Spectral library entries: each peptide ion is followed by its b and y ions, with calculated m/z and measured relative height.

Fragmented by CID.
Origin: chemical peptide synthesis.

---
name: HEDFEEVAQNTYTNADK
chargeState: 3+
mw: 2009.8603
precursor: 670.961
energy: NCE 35
ions:
  262.140: 80  # y2
  333.177: 60  # y3
  394.148: 80  # b6++
  443.682: 640  # b7++
  447.220: 130  # y4
  463.714: 70  # y8++
  479.201: 540  # b8++
  527.744: 150  # y9++
  529.204: 40  # b4
  543.230: 150  # b9++
  548.267: 310  # y5
  563.262: 210  # y10++
  600.252: 310  # b10++
  612.796: 30  # y11++
  650.776: 1000  # b11++
  658.247: 70  # b5
  711.331: 470  # y6
  732.307: 200  # b12++
  782.831: 150  # b13++
  787.289: 530  # b6
  812.378: 320  # y7
  839.853: 70  # b14++
  872.887: 20  # y15++
  875.371: 270  # b15++
  886.358: 660  # b7
  926.421: 360  # y8
  932.885: 190  # b16++
  957.395: 310  # b8
  1054.480: 180  # y9
  1085.453: 150  # b9
  1125.517: 70  # y10
  1199.496: 30  # b10

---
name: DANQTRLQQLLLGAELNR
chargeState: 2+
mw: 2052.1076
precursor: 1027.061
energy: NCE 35
ions:
  402.246: 30  # y3
  531.289: 20  # y4
  584.807: 20  # b10++
  602.326: 20  # y5
  641.349: 10  # b11++
  659.347: 80  # y6
  686.322: 20  # b6
  726.402: 10  # b13++
  762.454: 30  # y13++
  772.431: 80  # y7
  799.406: 10  # b7
  812.978: 10  # y14++
  826.442: 10  # b15++
  877.008: 20  # y15++
  885.515: 50  # y8
  927.464: 30  # b8
  934.029: 40  # y16++
  940.005: 30  # b17++
  969.548: 1000  # y17++
  998.599: 120  # y9
  1055.523: 30  # b9
  1126.658: 50  # y10
  1168.607: 50  # b10
  1254.716: 50  # y11
  1281.691: 50  # b11
  1367.801: 70  # y12
  1394.775: 60  # b12
  1451.797: 20  # b13
  1522.834: 30  # b14
  1651.876: 70  # b15
  1764.960: 20  # b16
  1879.003: 60  # b17

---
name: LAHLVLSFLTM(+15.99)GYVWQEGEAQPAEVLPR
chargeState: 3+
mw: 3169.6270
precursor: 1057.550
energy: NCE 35
ions:
  385.256: 110  # y3
  455.261: 20  # y8++
  484.324: 80  # y4
  490.780: 30  # y9++
  497.808: 30  # b9++
  534.340: 10  # b5
  555.301: 20  # y10++
  583.812: 30  # y11++
  613.367: 80  # y5
  621.849: 20  # b11++
  647.424: 50  # b6
  648.333: 20  # y12++
  684.404: 40  # y6
  712.362: 40  # y13++
  731.892: 50  # b13++
  734.456: 20  # b7
  781.457: 1000  # y7
  805.402: 70  # y14++
  854.936: 40  # y15++
  874.466: 70  # b15++
  881.524: 60  # b8
  909.515: 300  # y8
  936.468: 40  # y16++
  938.495: 70  # b16++
  980.552: 230  # y9
  994.608: 210  # b9
  1003.016: 100  # b17++
  1031.527: 120  # b18++
  1038.496: 120  # y18++
  1089.020: 40  # y19++
  1095.656: 60  # b10
  1109.595: 50  # y10
  1131.567: 150  # b20++
  1145.562: 30  # y20++
  1166.616: 220  # y11
  1195.596: 920  # b21++
  1219.096: 70  # y21++
  1242.692: 30  # b11
  1244.122: 50  # b22++
  1262.612: 80  # y22++
  1279.641: 120  # b23++
  1295.659: 140  # y12
  1299.713: 40  # b12
  1319.155: 50  # y23++
  1344.162: 180  # b24++
  1368.689: 50  # y24++
  1393.697: 440  # b25++
  1423.718: 50  # y13
  1425.231: 80  # y25++
  1450.239: 450  # b26++
  1462.776: 70  # b13
  1493.760: 10  # y26++
  1498.765: 50  # b27++
  1529.279: 30  # y27++
  1561.845: 90  # b14
  1609.797: 80  # y14
  1708.865: 20  # y15
  1747.924: 50  # b15
  1871.929: 10  # y16
  1875.983: 10  # b16

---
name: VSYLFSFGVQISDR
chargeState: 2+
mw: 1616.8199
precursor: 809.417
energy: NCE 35
ions:
  290.146: 103  # y2
  350.171: 51  # b3
  377.178: 282  # y3
  387.709: 51  # y7++
  463.255: 103  # b4
  490.262: 256  # y4
  578.293: 26  # y10++
  610.324: 205  # b5
  618.321: 615  # y5
  634.835: 103  # y11++
  697.356: 154  # b6
  716.367: 410  # y12++
  717.389: 513  # y6
  759.883: 333  # y13++
  774.410: 1000  # y7
  844.424: 103  # b7
  901.445: 154  # b8
  921.479: 615  # y8
  1000.514: 333  # b9
  1008.511: 795  # y9
  1128.572: 179  # b10
  1155.579: 615  # y10
  1241.656: 308  # b11
  1268.663: 205  # y11
  1328.688: 128  # b12
  1443.715: 103  # b13

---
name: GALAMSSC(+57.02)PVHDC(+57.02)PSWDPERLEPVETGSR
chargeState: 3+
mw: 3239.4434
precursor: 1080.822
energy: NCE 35
ions:
  420.220: 50  # y4
  531.260: 10  # b6
  572.309: 60  # y10++
  685.357: 1000  # y12++
  742.310: 30  # b14++
  742.871: 30  # y13++
  745.384: 130  # y7
  835.910: 10  # y14++
  874.427: 30  # y8
  875.375: 30  # b9
  879.426: 20  # y15++
  927.953: 160  # y16++
  974.443: 20  # b10
  984.906: 10  # b18++
  987.511: 40  # y9
  1007.968: 480  # y17++
  1049.427: 30  # b19++
  1065.481: 100  # y18++
  1111.502: 40  # b11
  1127.477: 20  # b20++
  1134.011: 170  # y19++
  1143.612: 10  # y10
  1184.019: 40  # b21++
  1226.529: 130  # b12
  1232.072: 490  # y21++
  1248.541: 70  # b22++
  1312.087: 140  # y22++
  1346.601: 40  # b24++
  1355.603: 140  # y23++
  1369.707: 110  # y12
  1386.560: 30  # b13
  1399.119: 270  # y24++
  1411.123: 80  # b25++
  1464.639: 110  # y25++
  1500.158: 50  # y26++
  1533.673: 10  # b28++
  1854.898: 20  # y16
  1871.751: 150  # b17

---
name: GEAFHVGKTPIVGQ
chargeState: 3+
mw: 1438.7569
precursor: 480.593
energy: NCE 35
ions:
  147.076: 40  # y1
  187.071: 200  # b2
  204.098: 120  # y2
  258.108: 20  # b3
  303.166: 70  # y3
  405.177: 20  # b4
  413.714: 20  # b8++
  416.250: 20  # y4
  449.771: 30  # y9++
  464.238: 60  # b9++
  513.303: 20  # y5
  518.301: 30  # y10++
  542.236: 20  # b5
  569.306: 190  # b11++
  591.835: 190  # y11++
  614.351: 20  # y6
  618.840: 560  # b12++
  627.354: 1000  # y12++
  641.304: 20  # b6
  647.351: 230  # b13++
  799.467: 20  # y8

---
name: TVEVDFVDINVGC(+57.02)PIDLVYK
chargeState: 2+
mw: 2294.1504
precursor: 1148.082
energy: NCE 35
ions:
  409.245: 92  # y3
  522.329: 46  # y4
  544.261: 103  # b5
  637.356: 115  # y5
  639.332: 57  # y11++
  691.330: 46  # b6
  753.387: 23  # y13++
  790.398: 115  # b7
  802.921: 46  # y14++
  847.492: 598  # y7
  876.455: 23  # y15++
  905.425: 184  # b8
  933.969: 46  # y16++
  983.503: 138  # y17++
  1007.523: 287  # y8
  1018.509: 402  # b9
  1064.544: 1000  # y9
  1097.559: 69  # y19++
  1132.552: 149  # b10
  1163.613: 230  # y10
  1231.620: 402  # b11
  1277.656: 598  # y11
  1288.642: 126  # b12
  1390.740: 126  # y12
  1448.673: 149  # b13
  1505.767: 299  # y13
  1545.725: 23  # b14
  1604.835: 115  # y14
  1658.809: 23  # b15
  1751.904: 23  # y15
  1866.931: 23  # y16
  1886.920: 23  # b17
  1985.989: 23  # b18